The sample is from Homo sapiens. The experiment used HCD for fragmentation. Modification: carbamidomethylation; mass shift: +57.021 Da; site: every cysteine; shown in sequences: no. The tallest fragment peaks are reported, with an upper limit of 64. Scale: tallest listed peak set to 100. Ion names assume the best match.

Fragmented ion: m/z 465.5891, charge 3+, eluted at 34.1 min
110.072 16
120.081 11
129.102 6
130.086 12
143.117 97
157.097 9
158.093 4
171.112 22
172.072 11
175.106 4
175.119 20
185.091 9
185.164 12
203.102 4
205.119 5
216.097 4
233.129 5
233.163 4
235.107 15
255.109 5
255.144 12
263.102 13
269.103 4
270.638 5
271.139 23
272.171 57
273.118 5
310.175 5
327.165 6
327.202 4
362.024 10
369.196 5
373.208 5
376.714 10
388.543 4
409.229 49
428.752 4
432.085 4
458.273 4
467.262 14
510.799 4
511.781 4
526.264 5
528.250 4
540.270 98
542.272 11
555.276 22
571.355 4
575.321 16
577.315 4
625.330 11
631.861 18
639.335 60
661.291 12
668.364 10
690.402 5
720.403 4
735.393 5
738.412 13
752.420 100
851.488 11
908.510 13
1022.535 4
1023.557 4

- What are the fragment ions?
  752.420 [y6] | 540.270 [y4] | 143.117 [a2] | 639.335 [y5] | 272.171 [y2] | 409.229 [y3] | 271.139 [int. NGV] | 171.112 [b2] | 175.119 [y1] | 110.072 [H immonium] | 908.510 [y8] | 738.412 [b8-H2O] | 255.144 [y2-NH3] | 851.488 [y7] | 625.330 [b7-H2O] | 172.072 [int. NG] | 376.714 [y6²⁺] | 185.091 [int. TT-H2O] | 157.097 [int. GV] | 129.102 [int. GV-CO] | 526.264 [b6-H2O] | 255.109 [int. TNG-H2O] | 205.119 [y3²⁺] | 273.118 [int. TNG] | 270.638 [y4²⁺] | 735.393 [y6-NH3] | 373.208 [b4] | 203.102 [int. TT] | 175.106 [int. TT-CO] | 269.103 [int. MH] | 511.781 [y9²⁺] | 216.097 [int. TN] | 158.093 [y1-NH3]

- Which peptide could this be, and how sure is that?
  * GLTTNGVLVMHPR | 0.99

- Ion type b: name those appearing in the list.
  b2 and b4.

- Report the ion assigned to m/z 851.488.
  m/z 851.488 represents y7, namely the last 7 residues (VLVMHPR), charge 1+.

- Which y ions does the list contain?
  y1, y2, y3, y4, y5, y6, y7, y8 and y9.

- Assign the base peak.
  m/z 752.420 is labelled y6, which refers to the last 6 residues (LVMHPR), charge 1+.